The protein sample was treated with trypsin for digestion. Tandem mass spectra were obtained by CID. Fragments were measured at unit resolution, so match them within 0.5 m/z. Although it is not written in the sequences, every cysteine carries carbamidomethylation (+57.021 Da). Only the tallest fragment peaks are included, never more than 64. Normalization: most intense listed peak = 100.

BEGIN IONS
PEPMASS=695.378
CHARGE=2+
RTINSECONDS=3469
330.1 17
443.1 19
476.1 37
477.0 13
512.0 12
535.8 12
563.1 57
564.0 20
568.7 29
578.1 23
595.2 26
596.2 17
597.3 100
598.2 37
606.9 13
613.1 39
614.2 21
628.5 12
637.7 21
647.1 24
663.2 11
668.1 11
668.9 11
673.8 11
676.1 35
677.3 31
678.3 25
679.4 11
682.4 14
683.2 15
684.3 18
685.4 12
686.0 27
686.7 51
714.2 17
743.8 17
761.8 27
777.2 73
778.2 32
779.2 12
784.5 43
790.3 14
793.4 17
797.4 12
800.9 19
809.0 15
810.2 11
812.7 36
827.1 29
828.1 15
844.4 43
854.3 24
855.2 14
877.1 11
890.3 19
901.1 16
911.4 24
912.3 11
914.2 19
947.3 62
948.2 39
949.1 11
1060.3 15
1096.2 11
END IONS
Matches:
  AEELGLTLSSIEK 99%
Modified residues: none
Chemical formula: C60H104N14O23
Theoretical neutral mass: 1388.7399 Da
Intensity explained: 37%
Order not shown by the fragments: A1-E2, S10-K13
Peaks accounted for: {"y_4": 476.1, "y_5": 563.1, "y_6": 676.1, "y_7": 777.2, "y_8": 890.3, "y_9": 947.3, "y_10": 1060.3, "y_11^2": 595.2, "b_4": 443.1, "b_6": 613.1, "b_7": 714.2, "b_8": 827.1, "b_9": 914.2, "y_4 iso1": 477.0, "y_5 iso1": 564.0, "y_7 iso1": 778.2, "b_8 iso1": 828.1, "y_9 iso1": 948.2}